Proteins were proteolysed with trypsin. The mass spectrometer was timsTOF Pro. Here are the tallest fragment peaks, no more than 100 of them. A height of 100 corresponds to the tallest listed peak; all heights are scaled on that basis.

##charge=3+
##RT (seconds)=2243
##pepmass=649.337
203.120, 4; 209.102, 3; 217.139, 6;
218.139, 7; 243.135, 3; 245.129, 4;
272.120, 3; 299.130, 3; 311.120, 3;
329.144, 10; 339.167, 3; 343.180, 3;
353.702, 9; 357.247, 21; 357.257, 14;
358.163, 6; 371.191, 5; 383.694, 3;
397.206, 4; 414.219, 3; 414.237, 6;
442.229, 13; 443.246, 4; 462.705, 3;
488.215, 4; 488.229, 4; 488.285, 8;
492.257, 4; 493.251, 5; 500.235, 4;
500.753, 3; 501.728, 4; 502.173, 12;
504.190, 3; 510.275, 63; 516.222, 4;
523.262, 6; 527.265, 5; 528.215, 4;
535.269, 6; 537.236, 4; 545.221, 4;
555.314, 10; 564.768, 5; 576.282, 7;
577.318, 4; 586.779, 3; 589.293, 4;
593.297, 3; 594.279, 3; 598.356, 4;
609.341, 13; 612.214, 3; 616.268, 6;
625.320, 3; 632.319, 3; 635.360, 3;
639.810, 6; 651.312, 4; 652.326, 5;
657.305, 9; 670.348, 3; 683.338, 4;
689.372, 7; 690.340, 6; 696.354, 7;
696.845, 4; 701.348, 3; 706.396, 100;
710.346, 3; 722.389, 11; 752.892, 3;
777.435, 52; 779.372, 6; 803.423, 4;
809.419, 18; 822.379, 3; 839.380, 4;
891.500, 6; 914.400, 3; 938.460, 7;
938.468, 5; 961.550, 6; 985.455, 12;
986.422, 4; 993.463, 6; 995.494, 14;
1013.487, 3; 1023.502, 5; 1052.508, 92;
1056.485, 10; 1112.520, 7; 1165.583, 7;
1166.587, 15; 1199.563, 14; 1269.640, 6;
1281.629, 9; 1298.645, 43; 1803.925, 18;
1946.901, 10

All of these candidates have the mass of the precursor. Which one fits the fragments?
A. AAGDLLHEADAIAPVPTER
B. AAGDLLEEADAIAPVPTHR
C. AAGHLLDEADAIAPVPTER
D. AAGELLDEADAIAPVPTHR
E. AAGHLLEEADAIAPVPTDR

Choice D, AAGELLDEADAIAPVPTHR.

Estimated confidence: firm, 99%
Explained peaks: 510.275 = y4, 609.341 = y5, 706.396 = y6, 353.702 = y6++, 777.435 = y7, 961.550 = y9, 696.354 = y13++, 752.892 = y14++, 809.419 = y15++, 1803.925 = y17, 329.144 = b4, 442.229 = b5, 555.314 = b6, 670.348 = b7, 985.455 = b10, 1056.485 = b11, 493.251 = y4-NH3, 689.372 = y6-NH3, 652.326 = b7-H2O, 414.237 = a5, 371.191 = int AGEL
Further peaks fit a co-eluting peptide: MIGGESSFMPLK (2+, m/z 648.82): 245.129 = b2, 357.247 = y3, 488.215 = b5, 635.360 = y5, 722.389 = y6, 938.460 = y8, 1052.508 = y10, 1165.583 = y11